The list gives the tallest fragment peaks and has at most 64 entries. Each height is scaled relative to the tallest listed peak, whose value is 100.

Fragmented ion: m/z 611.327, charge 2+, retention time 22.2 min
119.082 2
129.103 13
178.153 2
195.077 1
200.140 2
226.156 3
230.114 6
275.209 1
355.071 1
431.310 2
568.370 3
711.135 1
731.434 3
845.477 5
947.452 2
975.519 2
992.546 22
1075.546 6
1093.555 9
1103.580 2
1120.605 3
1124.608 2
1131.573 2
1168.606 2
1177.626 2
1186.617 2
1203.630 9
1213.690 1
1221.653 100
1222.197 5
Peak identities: 129.103: y1-H2O, 230.114: b2, 275.209: y2, 431.310: y3, 568.370: y4, 731.434: y5, 845.477: y6, 947.452: b7, 975.519: y7-NH3, 992.546: y7, 1075.546: b8, 1103.580: y8-NH3, 1120.605: y8, 1221.653: precursor
Ranked matches:
1. TQFNYHRKK - 99%
Modified residues: none
Molecular formula: C55H84N18O14
Intensity explained: 78%
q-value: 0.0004
Organism: Homo sapiens

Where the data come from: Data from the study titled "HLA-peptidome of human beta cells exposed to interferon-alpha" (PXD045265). The sample was prepared from Homo sapiens. Immunopeptidomics of the human ECN90 beta-cell line, resting or exposed to interferon-alpha, to see how the cytokine changes the HLA class I peptide repertoire. Only interferon-alpha-treated runs are present in this subset, with biological replicates split into odd and even HPLC fractions. Experimental condition: strain: ECN90 beta-cell line; material: pancreatic beta cells; treatment: interferon-alpha; fraction: even HPLC fractions pool. Was there a digestion step? No, the peptides were measured without protease treatment. The mass spectrometer used for acquisition was Q Exactive HF.